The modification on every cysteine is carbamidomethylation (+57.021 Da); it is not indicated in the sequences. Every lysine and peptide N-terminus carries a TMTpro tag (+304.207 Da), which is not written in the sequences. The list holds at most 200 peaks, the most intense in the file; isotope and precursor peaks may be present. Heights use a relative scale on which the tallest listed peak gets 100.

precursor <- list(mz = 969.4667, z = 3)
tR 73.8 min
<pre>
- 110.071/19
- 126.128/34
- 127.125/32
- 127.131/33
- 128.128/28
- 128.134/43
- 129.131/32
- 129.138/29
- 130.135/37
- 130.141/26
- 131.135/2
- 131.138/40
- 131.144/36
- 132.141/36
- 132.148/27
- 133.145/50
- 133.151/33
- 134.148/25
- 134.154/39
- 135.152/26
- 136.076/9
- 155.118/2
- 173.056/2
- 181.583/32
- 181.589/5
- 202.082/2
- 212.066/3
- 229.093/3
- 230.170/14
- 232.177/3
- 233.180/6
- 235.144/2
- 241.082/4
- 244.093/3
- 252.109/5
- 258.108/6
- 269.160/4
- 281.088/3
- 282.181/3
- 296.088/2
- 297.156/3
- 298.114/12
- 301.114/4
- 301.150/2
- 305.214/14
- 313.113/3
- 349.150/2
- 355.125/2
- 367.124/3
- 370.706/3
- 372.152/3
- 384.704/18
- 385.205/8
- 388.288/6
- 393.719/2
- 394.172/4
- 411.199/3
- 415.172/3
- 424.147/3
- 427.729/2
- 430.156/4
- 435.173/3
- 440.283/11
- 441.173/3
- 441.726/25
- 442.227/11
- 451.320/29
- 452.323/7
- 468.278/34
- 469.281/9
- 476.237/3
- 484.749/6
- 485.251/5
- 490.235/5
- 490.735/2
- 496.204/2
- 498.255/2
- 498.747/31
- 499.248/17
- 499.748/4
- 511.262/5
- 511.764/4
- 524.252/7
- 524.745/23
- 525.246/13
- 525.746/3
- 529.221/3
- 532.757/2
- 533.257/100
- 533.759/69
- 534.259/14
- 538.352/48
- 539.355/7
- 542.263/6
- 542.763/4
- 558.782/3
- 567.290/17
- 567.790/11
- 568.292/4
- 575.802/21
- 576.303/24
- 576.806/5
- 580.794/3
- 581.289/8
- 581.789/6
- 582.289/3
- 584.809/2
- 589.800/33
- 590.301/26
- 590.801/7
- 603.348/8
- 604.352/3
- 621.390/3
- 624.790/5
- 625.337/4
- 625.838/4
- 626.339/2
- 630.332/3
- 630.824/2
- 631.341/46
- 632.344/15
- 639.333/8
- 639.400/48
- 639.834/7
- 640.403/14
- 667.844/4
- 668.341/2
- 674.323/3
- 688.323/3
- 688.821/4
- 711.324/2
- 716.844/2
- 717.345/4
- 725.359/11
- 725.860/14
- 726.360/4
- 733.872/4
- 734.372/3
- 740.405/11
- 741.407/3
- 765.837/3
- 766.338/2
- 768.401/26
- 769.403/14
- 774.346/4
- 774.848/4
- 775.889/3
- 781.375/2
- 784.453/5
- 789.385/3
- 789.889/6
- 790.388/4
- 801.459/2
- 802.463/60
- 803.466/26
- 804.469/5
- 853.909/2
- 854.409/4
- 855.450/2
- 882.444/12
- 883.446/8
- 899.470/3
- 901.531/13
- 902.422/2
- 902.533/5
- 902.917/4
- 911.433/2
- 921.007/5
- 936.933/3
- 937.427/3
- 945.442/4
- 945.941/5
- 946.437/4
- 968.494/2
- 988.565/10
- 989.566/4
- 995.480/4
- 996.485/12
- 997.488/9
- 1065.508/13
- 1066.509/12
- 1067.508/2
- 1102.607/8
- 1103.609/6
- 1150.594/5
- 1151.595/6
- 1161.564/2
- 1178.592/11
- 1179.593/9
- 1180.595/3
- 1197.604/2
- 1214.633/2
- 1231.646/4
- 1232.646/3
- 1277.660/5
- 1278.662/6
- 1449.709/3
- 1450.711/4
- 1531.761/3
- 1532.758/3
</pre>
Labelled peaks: 110.071 (immonium H), 126.128 (tag reporter), 127.125 (tag reporter), 127.131 (tag reporter), 128.128 (tag reporter), 128.134 (tag reporter), 129.131 (tag reporter), 129.138 (tag reporter), 130.135 (tag reporter), 130.141 (tag reporter), 131.135 (tag reporter), 131.138 (tag reporter), 131.144 (tag reporter), 132.141 (tag reporter), 132.148 (tag reporter), 133.145 (tag reporter), 133.151 (tag reporter), 134.148 (tag reporter), 134.154 (tag reporter), 135.152 (tag reporter), 136.076 (immonium Y), 173.056 (int GD), 202.082 (int NS), 229.093 (int NN), 244.093 (int DQ), 252.109 (int HN), 258.108 (int QE), 281.088 (int S(ph)I), 301.114 (int GDQ), 301.150 (int NSV), 305.214 (whole tag), 372.152 (int QEN), 384.704 (b3^2+), 385.205 (int IVGD), 415.172 (int YHN), 430.156 (int GDQE), 440.283 (a1), 441.726 (b4^2+), 442.227 (b4^2+ isotope), 451.320 (y1), 452.323 (y1 isotope), 468.278 (b1), 469.281 (b1 isotope), 490.235 (b5-NH3^2+), 490.735 (b5-NH3^2+ isotope), 498.747 (b5^2+), 499.248 (b5^2+ isotope), 499.748 (b5^2+ 2nd isotope), 533.257 (b6-H3PO4^2+), 533.759 (b6-H3PO4^2+ isotope), 534.259 (b6-H3PO4^2+ 2nd isotope), 538.352 (y2), 539.355 (y2 isotope), 589.800 (b7-H3PO4^2+), 590.301 (b7-H3PO4^2+ isotope), 590.801 (b7-H3PO4^2+ 2nd isotope), 603.348 (a2), 604.352 (a2 isotope), 621.390 (y3-H2O), 631.341 (b2), 632.344 (b2 isotope), 639.333 (b8-H3PO4^2+), 639.400 (y3), 639.834 (b8-H3PO4^2+ isotope), 640.403 (y3 isotope), 667.844 (b9-H3PO4^2+), 668.341 (b9-H3PO4^2+ isotope), 688.323 (b8^2+), 688.821 (b8^2+ isotope), 725.359 (b10-H3PO4^2+), 725.860 (b10-H3PO4^2+ isotope), 726.360 (b10-H3PO4^2+ 2nd isotope), 740.405 (a3), 741.407 (a3 isotope), 765.837 (b10-NH3^2+), 766.338 (b10-NH3^2+ isotope), 768.401 (b3), 769.403 (b3 isotope), 774.346 (b10^2+), 774.848 (b10^2+ isotope), 784.453 (y4-H2O), 789.385 (b11-H3PO4^2+), 789.889 (b11-H3PO4^2+ isotope), 790.388 (b11-H3PO4^2+ 2nd isotope), 802.463 (y4), 803.466 (y4 isotope), 804.469 (y4 2nd isotope), 853.909 (b12-H3PO4^2+), 854.409 (b12-H3PO4^2+ isotope), 882.444 (b4), 883.446 (b4 isotope), 901.531 (y5), 902.533 (y5 isotope), 968.494 (a5), 988.565 (y6), 989.566 (y6 isotope), 996.485 (b5), 997.488 (b5 isotope), 1065.508 (b6-H3PO4), 1066.509 (b6-H3PO4 isotope), 1067.508 (b6-H3PO4 2nd isotope), 1102.607 (y7), 1103.609 (y7 isotope), 1178.592 (b7-H3PO4), 1179.593 (b7-H3PO4 isotope), 1180.595 (b7-H3PO4 2nd isotope), 1214.633 (y8-NH3), 1231.646 (y8), 1232.646 (y8 isotope), 1277.660 (b8-H3PO4), 1278.662 (b8-H3PO4 isotope), 1449.709 (b10-H3PO4), 1450.711 (b10-H3PO4 isotope), 1531.761 (y11), 1532.758 (y11 isotope)
Match: YYHNNS(ph)IVGDQENSVYTSK
ID confidence: firm
Alternative assignments: none close
Mods: phosphorylation on S6; Matched intensity: 80%; Backbone bonds with an ion: 15 of 18; From protein: Uncharacterized protein (PF3D7_1227700, Q8I5E1); Organism: Plasmodium falciparum; Observed mass: 2905.378 Da; Order taken from the database: S6-V8, G9-D10

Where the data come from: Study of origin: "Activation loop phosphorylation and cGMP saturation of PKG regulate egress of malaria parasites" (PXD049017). The origin of the sample is Plasmodium falciparum 3D7. Conditions of this sample: strain: 3D7; material: schizonts; treatment: compound 2 for 2 h then washout for 15 min; extract: phosphopeptides (SMOAC TiO2 and Fe-NTA), high pH reversed-phase fraction; tmt mix: PKG-GFP control, pkg T695A and pkg T695E lines (rapamycin treated), 3 biological x 2 technical replicates; fraction: 4. Protein digestion was performed with trypsin. Acquired on Orbitrap Eclipse with HCD.